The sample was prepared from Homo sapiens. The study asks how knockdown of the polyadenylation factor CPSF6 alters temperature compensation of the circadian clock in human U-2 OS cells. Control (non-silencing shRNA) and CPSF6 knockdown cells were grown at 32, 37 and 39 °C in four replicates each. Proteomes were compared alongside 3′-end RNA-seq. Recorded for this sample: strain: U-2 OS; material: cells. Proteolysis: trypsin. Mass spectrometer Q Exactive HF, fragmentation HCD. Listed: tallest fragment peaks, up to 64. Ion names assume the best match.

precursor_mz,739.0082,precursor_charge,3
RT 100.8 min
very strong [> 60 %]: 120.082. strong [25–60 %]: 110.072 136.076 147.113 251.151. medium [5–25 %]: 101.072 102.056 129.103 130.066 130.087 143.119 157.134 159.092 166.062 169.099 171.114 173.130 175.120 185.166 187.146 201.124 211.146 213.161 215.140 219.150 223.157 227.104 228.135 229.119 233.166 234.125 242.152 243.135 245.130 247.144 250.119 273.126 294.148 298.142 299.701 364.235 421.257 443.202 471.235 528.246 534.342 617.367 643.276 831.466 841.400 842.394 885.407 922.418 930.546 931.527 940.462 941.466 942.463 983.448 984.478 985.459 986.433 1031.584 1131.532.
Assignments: 147.113 [y(1) +K], 294.148 [y(2) +M[Oxidation]], 528.246 [y(4) +SF], 643.276 [y(5) +D], 251.151 [b(2) +LH], 364.235 [b(3) +L], 421.257 [b(4) +G], 534.342 [b(5) +I], 983.448 [b(9)], 129.103 [y(1)-18], 130.087 [y(1)-17], 922.418 [y(8)-64], 223.157 [a(2)], 102.056 [E immonium], 110.072 [H immonium], 120.082 [F immonium]
Best hit: LHLGIPEAVFVEDVDSFM[Oxidation]K, carrying an iron(III) ion in place of three protons (+52.911 Da) at an undetermined site [high, 90%]
Protein: Prefoldin subunit 3 (VBP1, P61758) | Precursor neutral mass: 2214.003 Da